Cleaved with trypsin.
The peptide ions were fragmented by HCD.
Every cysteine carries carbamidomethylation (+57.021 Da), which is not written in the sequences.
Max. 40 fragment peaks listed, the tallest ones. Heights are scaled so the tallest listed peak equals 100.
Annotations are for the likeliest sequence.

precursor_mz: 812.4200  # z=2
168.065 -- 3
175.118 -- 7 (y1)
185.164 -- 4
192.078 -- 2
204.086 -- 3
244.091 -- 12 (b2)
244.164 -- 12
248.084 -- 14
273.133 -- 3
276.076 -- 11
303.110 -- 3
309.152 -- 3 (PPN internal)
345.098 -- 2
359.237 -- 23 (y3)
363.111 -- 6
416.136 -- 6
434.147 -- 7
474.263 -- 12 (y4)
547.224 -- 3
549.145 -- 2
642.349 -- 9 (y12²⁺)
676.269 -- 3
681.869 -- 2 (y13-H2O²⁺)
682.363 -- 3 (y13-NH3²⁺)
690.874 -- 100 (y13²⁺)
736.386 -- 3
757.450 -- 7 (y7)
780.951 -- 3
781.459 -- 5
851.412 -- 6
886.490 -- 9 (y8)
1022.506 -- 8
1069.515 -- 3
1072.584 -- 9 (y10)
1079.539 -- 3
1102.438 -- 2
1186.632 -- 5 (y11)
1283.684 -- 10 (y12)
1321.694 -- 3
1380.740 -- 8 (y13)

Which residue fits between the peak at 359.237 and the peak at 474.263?
The match is asparagine (N) with deamidation: gap 115.026, residue mass 115.027.

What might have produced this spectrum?
1. DQPPNSVEGLLN(deam)ALR | near certain

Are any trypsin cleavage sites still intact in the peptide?
Count: 0.

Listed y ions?
y1, y3, y4, y7, y8, y10, y11, y12 and y13.